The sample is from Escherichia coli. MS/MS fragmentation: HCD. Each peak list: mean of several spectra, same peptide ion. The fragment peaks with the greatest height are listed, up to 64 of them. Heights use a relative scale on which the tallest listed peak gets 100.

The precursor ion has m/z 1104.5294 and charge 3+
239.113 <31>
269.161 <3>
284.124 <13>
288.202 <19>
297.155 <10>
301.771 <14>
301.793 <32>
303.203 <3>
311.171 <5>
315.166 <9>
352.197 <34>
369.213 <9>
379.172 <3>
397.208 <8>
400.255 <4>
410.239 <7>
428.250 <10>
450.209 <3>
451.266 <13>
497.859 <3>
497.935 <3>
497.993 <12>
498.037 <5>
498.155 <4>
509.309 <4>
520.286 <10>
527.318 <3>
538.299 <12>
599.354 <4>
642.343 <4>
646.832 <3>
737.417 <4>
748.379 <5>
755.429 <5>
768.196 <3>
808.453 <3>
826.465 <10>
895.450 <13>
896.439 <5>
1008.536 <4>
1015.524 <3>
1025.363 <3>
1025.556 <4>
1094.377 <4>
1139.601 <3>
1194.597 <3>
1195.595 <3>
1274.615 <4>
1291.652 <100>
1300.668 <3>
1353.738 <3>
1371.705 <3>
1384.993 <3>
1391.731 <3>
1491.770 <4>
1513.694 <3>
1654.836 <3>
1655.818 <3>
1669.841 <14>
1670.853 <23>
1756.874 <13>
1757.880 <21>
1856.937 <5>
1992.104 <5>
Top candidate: AGSVIVDLAAQNGGN(+0.98)C(+57.02)EYTVPGEIFTTENGVK
ID confidence: 55%
Other contenders: AGSVIVDLAAQN(+0.98)GGNC(+57.02)EYTVPGEIFTTENGVK, 45%
Same sequence; the site is what is uncertain.
What each peak is for the first candidate: 303.203 y3, 748.379 y7, 895.450 y8, 1008.536 y9, 1194.597 y11, 1291.652 y12, 1491.770 y14, 1654.836 y15, 315.166 b4, 428.250 b5, 527.318 b6, 642.343 b7, 755.429 b8, 826.465 b9, 1025.556 b11, 1139.601 b12, 1274.615 y12-17, 297.155 b4-18, 410.239 b5-18, 509.309 b6-18, 737.417 b8-18, 808.453 b9-18, 400.255 a5, 284.124 int. PGE, 397.208 int. PGEI, 896.439 y8+i, 1195.595 y11+i, 1655.818 y15+i